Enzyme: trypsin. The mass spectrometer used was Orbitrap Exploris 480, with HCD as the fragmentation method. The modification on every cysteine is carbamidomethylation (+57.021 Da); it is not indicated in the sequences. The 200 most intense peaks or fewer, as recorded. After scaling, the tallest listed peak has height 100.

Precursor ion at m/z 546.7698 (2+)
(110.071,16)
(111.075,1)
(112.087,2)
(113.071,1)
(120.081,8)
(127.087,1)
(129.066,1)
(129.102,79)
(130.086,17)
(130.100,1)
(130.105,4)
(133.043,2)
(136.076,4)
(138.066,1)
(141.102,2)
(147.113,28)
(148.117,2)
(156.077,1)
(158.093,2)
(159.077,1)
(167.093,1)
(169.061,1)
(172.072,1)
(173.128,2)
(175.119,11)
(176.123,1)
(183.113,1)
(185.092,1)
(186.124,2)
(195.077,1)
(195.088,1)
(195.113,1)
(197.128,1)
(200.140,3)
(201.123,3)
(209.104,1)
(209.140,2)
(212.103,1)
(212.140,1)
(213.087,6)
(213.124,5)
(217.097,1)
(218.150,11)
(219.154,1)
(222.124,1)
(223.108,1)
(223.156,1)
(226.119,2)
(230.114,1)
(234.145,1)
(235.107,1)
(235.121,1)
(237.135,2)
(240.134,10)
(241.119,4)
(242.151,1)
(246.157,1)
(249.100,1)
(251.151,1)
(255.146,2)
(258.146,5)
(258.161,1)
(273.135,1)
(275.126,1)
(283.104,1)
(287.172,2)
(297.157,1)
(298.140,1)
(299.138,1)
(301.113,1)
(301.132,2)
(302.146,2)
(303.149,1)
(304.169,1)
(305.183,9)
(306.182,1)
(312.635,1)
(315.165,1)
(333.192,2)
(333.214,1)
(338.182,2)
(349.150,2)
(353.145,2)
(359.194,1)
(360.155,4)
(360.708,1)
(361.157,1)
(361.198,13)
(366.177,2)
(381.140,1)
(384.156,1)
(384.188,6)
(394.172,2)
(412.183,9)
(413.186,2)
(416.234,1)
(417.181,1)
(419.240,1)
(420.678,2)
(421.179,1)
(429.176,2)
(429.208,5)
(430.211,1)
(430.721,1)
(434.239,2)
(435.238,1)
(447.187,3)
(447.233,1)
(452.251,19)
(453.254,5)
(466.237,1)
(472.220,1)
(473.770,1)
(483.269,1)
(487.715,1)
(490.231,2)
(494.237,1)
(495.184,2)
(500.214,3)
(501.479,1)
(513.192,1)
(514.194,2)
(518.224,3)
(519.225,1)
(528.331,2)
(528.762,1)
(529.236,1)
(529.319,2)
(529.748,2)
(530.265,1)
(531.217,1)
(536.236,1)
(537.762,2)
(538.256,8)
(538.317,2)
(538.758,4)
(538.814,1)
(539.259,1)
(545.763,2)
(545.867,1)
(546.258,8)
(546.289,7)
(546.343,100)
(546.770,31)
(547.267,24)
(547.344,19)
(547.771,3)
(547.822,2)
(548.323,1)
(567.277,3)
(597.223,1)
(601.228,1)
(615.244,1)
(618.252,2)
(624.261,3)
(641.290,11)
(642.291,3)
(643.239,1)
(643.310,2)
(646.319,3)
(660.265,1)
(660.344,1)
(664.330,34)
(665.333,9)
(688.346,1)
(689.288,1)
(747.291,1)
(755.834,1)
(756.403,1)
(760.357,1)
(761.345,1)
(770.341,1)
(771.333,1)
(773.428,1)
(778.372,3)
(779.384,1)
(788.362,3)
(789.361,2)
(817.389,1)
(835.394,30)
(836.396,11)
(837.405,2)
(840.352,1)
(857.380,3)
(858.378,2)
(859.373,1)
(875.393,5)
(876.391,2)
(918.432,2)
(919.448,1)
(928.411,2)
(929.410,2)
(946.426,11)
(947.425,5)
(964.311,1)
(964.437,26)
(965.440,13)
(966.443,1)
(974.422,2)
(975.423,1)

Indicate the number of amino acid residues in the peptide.
It has 10 residues.

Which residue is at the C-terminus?
That is lysine (K).

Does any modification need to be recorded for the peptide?
Modifications to report: none.

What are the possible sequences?
KEGNPDFSAK (confidence 0.99)

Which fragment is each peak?
* 120.081 = imm(F)
* 129.102 = y1-H2O
* 130.086 = y1-NH3
* 130.105 = y1-H2O isotope
* 147.113 = y1
* 148.117 = y1 isotope
* 159.077 = int(SA)
* 172.072 = int(GN)
* 185.092 = int(PD-CO)
* 200.140 = y2-H2O
* 201.123 = y2-NH3
* 212.103 = int(NP)
* 213.087 = int(PD)
* 217.097 = int(FS-H2O)
* 218.150 = y2
* 219.154 = y2 isotope
* 235.107 = int(FS)
* 240.134 = b2-H2O
* 241.119 = b2-NH3
* 258.146 = b2
* 283.104 = int(EGN-H2O)
* 287.172 = a3
* 297.157 = b3-H2O
* 298.140 = b3-NH3
* 301.113 = int(EGN)
* 305.183 = y3
* 312.635 = b6-NH3++
* 315.165 = b3
* 360.155 = int(PDF)
* 361.157 = int(PDF) isotope
* 412.183 = b4-NH3
* 413.186 = b4-NH3 isotope
* 429.208 = b4
* 430.211 = b4 isotope
* 434.239 = y4-H2O
* 435.238 = y4-H2O isotope
* 447.187 = int(PDFS)
* 452.251 = y4
* 453.254 = y4 isotope
* 518.224 = int(PDFSA)
* 519.225 = int(PDFSA) isotope
* 537.762 = prec-H2O++
* 538.256 = prec-NH3++
* 538.758 = prec-NH3++ isotope
* 539.259 = prec-NH3++ 2nd isotope
* 546.770 = prec++
* 547.267 = prec++ isotope
* 547.771 = prec++ 2nd isotope
* 567.277 = y5
* 624.261 = b6-NH3
* 641.290 = b6
* 642.291 = b6 isotope
* 646.319 = y6-H2O
* 664.330 = y6
* 665.333 = y6 isotope
* 760.357 = y7-H2O
* 761.345 = y7-NH3
* 770.341 = b7-H2O
* 771.333 = b7-NH3
* 778.372 = y7
* 788.362 = b7
* 789.361 = b7 isotope
* 817.389 = y8-H2O
* 835.394 = y8
* 836.396 = y8 isotope
* 837.405 = y8 2nd isotope
* 857.380 = b8-H2O
* 858.378 = b8-H2O isotope
* 859.373 = b8-H2O 2nd isotope
* 875.393 = b8
* 876.391 = b8 isotope
* 918.432 = a9
* 928.411 = b9-H2O
* 929.410 = b9-H2O isotope
* 946.426 = b9
* 947.425 = b9 isotope
* 964.437 = y9
* 965.440 = y9 isotope
* 966.443 = y9 2nd isotope

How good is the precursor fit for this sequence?
From the calculated m/z, 546.7696, an error of +0.3 ppm follows.